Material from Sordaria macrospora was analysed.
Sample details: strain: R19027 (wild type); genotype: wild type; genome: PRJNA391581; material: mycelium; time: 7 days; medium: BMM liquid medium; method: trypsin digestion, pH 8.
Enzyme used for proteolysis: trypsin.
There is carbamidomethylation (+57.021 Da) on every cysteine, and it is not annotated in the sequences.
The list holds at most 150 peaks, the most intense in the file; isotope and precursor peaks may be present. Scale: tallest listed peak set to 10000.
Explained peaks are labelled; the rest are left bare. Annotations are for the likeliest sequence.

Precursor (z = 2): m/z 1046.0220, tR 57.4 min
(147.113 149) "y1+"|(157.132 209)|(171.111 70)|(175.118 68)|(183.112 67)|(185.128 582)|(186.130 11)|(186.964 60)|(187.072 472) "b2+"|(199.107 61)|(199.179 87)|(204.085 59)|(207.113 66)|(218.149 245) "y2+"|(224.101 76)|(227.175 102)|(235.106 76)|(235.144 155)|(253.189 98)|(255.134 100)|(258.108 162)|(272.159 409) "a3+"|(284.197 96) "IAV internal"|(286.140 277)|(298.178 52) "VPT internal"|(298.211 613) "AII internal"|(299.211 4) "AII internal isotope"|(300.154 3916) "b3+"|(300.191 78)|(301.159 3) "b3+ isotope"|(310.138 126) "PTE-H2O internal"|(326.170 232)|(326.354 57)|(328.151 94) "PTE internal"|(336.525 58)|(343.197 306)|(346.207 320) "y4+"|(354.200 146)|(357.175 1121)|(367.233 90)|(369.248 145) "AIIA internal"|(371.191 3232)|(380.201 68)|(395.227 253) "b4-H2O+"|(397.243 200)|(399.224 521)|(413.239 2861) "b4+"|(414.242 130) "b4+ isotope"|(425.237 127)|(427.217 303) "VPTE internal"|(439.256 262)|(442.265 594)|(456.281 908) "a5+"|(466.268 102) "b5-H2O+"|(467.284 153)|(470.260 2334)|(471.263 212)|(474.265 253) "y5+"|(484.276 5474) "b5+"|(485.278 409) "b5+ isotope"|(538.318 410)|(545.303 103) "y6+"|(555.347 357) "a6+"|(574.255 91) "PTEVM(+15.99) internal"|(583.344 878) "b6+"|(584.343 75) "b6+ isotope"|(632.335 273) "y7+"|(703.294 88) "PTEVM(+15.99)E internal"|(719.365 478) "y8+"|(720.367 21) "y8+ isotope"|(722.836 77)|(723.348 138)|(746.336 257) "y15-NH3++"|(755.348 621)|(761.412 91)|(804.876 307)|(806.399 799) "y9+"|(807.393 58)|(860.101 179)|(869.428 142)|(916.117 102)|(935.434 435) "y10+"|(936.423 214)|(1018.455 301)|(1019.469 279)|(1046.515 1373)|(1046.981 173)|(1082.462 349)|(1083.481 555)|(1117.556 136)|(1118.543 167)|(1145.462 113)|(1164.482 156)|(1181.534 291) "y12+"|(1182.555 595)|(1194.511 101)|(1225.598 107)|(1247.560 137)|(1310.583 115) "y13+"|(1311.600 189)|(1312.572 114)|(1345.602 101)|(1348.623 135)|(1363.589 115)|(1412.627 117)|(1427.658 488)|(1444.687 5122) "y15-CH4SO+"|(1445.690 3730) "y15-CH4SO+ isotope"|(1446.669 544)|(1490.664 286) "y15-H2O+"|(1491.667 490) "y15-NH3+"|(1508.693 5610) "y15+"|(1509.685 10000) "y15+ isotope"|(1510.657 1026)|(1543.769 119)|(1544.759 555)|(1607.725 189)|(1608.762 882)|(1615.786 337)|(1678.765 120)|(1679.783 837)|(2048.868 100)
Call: DAIIAVPTEVM(+15.99)ESSSAQGAAK
Confidence: 99%
Theoretical neutral mass: 2090.0202 Da
Precursor error: +4.4 ppm
Share of listed intensity explained: 65%
Cleavages seen: 16 of 20
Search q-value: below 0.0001
Source protein: Autophagy-related protein 2 (SMACR_05551, A0A8S8ZW19)
Location: 1985-2005
Organism: Sordaria macrospora
Measured neutral mass: 2090.029 Da
Order not fixed by the main ion series: D1-A2, P7-T8, V10-M11, G18-A19